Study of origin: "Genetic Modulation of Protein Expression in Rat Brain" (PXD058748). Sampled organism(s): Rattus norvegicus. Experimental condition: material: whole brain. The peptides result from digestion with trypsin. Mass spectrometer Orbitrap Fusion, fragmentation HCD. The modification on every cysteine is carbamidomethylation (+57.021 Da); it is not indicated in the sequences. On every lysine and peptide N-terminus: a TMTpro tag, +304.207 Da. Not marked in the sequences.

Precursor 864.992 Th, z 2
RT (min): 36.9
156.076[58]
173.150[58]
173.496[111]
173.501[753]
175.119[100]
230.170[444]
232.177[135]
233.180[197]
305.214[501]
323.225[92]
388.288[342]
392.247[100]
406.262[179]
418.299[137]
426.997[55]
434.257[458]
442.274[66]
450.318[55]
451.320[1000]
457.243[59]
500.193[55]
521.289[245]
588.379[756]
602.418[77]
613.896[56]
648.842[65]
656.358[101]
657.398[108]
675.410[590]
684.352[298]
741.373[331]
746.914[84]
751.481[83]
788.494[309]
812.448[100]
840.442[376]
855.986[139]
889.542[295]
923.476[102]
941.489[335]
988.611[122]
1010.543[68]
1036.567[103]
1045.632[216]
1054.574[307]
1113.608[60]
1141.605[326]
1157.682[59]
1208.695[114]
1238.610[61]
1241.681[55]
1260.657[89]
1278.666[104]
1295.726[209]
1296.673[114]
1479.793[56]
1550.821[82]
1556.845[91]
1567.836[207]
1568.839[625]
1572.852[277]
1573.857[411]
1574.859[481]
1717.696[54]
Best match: ESYGVTLSHK [high, 99%]
Modified residues: only the fixed ones
Molecular formula: C65[13C]14H127N15[15N]4O23
Share of listed intensity explained: 57%
Bonds covered: 9 of 9
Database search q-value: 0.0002
Protein: OCIA domain-containing protein 1 (Ociad1, Q5XIG4)
Fragment annotation: whole tag = 305.214, a1 = 406.262, b1 = 434.257, y1 = 451.320, b2 = 521.289, y2 = 588.379, a3 = 656.358, y3-H2O = 657.398, y3 = 675.410, b3 = 684.352, b4 = 741.373, y4 = 788.494, a5 = 812.448, b5 = 840.442, precursor-H2O²⁺ = 855.986, y5 = 889.542, b6-H2O = 923.476, b6 = 941.489, y6 = 988.611, b7-H2O = 1036.567, y7 = 1045.632, b7 = 1054.574, a8 = 1113.608, b8 = 1141.605, y8 = 1208.695, b9-H2O = 1260.657, b9 = 1278.666, y9 = 1295.726